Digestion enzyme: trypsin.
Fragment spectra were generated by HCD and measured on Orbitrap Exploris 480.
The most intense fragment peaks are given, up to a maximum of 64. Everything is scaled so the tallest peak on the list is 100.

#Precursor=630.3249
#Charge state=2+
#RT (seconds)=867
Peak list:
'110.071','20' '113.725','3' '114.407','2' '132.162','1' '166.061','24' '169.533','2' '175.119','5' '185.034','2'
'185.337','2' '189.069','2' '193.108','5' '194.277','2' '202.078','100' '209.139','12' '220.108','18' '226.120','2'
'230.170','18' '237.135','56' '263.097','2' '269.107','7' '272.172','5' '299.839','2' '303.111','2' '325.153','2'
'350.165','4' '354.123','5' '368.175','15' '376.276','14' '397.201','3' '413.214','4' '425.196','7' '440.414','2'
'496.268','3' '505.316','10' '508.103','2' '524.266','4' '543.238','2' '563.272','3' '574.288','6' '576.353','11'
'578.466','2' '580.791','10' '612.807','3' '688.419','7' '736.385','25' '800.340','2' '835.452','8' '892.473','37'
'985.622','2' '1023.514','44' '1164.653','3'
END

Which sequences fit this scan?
{"VHMGVC[+57.0215]AEK[+229.1629]": "firm"}

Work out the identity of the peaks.
376.276: y1 | 505.316: y2 | 576.353: y3 | 736.385: y4 | 835.452: y5 | 892.473: y6 | 1023.514: y7 | 580.791: y8 2+ | 237.135: b2 | 368.175: b3 | 425.196: b4 | 524.266: b5 | 350.165: b3-H2O | 209.139: a2 | 397.201: a4 | 496.268: a5 | 189.069: internal MG | 269.107: internal HM | 110.071: immonium H | 230.170: tag ion

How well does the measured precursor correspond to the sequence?
Error -1.0 ppm vs. calculated m/z 630.3255.